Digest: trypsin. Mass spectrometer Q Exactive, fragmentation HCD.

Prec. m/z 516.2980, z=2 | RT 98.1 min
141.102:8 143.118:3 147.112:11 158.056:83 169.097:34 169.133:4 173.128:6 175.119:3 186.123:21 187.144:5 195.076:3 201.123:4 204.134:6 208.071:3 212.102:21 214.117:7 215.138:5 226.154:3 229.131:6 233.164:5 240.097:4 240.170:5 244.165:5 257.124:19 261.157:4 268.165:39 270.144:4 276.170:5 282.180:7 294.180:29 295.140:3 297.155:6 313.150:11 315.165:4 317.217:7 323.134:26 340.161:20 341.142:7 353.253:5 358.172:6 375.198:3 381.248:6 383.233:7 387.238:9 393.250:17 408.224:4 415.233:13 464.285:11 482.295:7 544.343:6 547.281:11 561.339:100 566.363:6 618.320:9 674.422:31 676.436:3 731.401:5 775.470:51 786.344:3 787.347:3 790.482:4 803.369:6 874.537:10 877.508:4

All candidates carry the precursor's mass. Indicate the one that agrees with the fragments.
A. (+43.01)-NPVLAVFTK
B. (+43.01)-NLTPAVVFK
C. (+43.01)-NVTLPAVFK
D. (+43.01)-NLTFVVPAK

(+43.01)-NVTLPAVFK, option C. Counting the matched b and y ions gives 3 for A, 6 for B, 11 for C and 4 for D.

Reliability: fairly confident
Explained peaks: 141.102 internal PA-CO, 147.112 y1, 158.056 b1, 169.097 internal PA, 173.128 internal VT-CO, 187.144 internal TL-CO, 201.123 internal VT, 215.138 internal TL, 229.131 a2, 240.097 b2-NH3, 257.124 b2, 268.165 internal PAV, 276.170 y2-H2O, 282.180 internal LPA, 294.180 y2, 340.161 b3-H2O, 341.142 b3-NH3, 358.172 b3, 381.248 internal LPAV, 393.250 y3, 415.233 internal PAVF, 464.285 y4, 561.339 y5, 674.422 y6, 775.470 y7, 874.537 y8